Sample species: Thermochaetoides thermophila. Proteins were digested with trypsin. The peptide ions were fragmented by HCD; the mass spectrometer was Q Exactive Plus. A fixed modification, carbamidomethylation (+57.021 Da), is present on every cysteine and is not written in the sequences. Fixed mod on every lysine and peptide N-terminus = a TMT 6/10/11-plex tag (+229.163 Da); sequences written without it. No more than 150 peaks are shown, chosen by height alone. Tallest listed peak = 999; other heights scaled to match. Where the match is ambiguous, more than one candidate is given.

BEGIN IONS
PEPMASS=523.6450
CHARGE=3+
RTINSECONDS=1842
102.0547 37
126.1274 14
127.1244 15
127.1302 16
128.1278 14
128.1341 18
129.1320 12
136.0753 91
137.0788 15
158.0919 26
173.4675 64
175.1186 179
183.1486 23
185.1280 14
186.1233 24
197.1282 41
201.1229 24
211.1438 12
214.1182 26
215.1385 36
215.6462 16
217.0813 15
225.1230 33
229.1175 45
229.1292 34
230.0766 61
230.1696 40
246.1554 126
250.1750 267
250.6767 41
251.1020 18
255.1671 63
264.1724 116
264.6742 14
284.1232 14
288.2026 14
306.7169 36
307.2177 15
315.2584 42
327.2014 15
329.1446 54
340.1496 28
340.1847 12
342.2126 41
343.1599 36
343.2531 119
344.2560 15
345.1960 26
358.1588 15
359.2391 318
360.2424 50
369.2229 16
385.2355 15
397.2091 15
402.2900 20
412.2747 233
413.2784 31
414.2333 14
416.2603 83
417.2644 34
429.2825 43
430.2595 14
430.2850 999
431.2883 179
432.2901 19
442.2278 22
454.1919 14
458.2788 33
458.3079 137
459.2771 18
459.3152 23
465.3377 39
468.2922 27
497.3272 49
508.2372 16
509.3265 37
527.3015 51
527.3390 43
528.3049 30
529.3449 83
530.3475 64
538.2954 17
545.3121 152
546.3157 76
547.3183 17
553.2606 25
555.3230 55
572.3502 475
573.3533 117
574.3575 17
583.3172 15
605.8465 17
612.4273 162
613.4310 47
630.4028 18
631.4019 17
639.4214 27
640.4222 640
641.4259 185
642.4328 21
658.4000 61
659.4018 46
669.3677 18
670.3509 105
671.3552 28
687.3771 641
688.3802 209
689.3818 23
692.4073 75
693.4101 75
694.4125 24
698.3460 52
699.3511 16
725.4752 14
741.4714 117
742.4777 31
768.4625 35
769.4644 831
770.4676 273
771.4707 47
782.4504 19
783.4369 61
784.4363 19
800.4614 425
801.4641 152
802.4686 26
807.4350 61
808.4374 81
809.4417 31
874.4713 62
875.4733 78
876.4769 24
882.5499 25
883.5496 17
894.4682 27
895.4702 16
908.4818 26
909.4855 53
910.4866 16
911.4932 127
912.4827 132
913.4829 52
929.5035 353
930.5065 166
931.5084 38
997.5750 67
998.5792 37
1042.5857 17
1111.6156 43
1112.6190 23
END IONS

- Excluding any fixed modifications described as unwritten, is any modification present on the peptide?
  The answer is no.

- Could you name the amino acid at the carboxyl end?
  Arginine (R)

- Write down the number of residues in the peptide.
  12 residues long.

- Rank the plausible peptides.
  ISPIELDNVLAR, 99%

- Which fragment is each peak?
  b2 430.2850 | b5 769.4644 | y6 687.3771 | b4 640.4222 | y5 572.3502 | y7 800.4614 | y8 929.5035 | y3 359.2391 | b5+i 770.4676 | b2-H2O 412.2747 | y6+i 688.3802 | b4+i 641.4259 | b2+i 431.2883 | y1 175.1186 | y8+i 930.5065 | a4 612.4273 | y7+i 801.4641 | y4 458.3079 | y8-NH3 912.4827 | y8-H2O 911.4932 | y2 246.1554 | b1 343.2531 | y5+i 573.3533 | a5 741.4714 | y6-NH3 670.3509 | b7 997.5750 | internal DN 230.0766 | y7-NH3 783.4369 | y5-NH3 555.3230 | internal DNV 329.1446 | y8-NH3+i 913.4829 | y3+i 360.2424 | b5+2i 771.4707 | a4+i 613.4310 | internal LD 229.1175 | b8 1111.6156 | b3 527.3390 | a1 315.2584 | y3-NH3 342.2126 | intact tag 230.1696 | y8+2i 931.5084 | b7+i 998.5792 | E immonium 102.0547 | b3-H2O 509.3265 | internal LDN 343.1599 | y2-NH3 229.1292 | b2-H2O+i 413.2784 | a5+i 742.4777 | y6-NH3+i 671.3552 | internal ELD-H2O 340.1496 | y7+2i 802.4686 | y1-NH3 158.0919 | internal NV 214.1182 | b6 882.5499 | internal NV-CO 186.1233 | internal LD-CO 201.1229 | b8+i 1112.6190 | internal PI-CO 183.1486 | y6+2i 689.3818 | y4+i 459.3152 | internal LDNV 442.2278 | b4+2i 642.4328 | a2 402.2900 | y7-H2O 782.4504 | b2+2i 432.2901 | y7-NH3+i 784.4363 | y6-H2O 669.3677 | tag reporter 128.1341 | b6+i 883.5496 | y5+2i 574.3575 | y9 1042.5857 | tag reporter 127.1302 | internal ELD 358.1588 | b1+i 344.2560 | internal NVL 327.2014 | tag reporter 127.1244 | tag reporter 126.1274 | internal LA 185.1280 | tag reporter 128.1278 | internal PIE 340.1847 | internal PI 211.1438 | tag reporter 129.1320
Probably co-isolated: DISLTDYIQIR/3 at m/z 522.63, with y2 288.2026 | y3 416.2603 | b2 458.2788 | y4 529.3449 | b3 545.3121 | b4 658.4000 | y5 692.4073 | y6 807.4350 | b6 874.4713 | y7 908.4818